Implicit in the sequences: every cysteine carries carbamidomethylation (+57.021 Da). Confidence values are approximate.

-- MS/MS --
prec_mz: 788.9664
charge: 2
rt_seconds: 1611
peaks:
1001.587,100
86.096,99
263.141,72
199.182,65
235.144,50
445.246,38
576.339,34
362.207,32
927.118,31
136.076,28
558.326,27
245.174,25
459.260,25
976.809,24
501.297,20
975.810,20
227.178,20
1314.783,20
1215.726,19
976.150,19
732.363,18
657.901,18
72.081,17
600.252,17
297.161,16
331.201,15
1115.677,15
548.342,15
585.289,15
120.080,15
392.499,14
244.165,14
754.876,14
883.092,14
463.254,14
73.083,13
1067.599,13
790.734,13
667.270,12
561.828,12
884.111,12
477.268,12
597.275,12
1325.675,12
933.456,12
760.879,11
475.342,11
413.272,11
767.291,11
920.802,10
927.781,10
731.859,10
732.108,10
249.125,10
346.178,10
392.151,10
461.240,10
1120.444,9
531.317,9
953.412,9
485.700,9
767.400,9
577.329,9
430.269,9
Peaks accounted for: [(72.08, "immonium V"), (86.10, "immonium L/I"), (136.08, "immonium Y"), (235.14, "a2"), (263.14, "b2"), (362.21, "b3"), (445.25, "b4-H2O"), (463.25, "b4"), (477.27, "int. YVTL"), (501.30, "y9++"), (548.34, "a5"), (558.33, "b5-H2O"), (576.34, "b5"), (657.90, "y12++"), (1001.59, "y9"), (1215.73, "y11"), (1314.78, "y12")]
Leading candidate: VYVTLPDTTITLLK (confidence 90%)
Modifications: none | Molecular formula: C74H125N15O22 | Calculated monoisotopic mass: 1575.9124 Da | Precursor mass error: +3.7 ppm | Taxon: Equus caballus

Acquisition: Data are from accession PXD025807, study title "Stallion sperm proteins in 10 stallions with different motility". The biological material was derived from Equus caballus. Experimental condition: material: spermatozoa; method: reversed-phase UHPLC, positive ESI, Q-TOF, auto MS/MS, label-free. Enzymatic digestion was performed using trypsin. The fragmentation method was CID.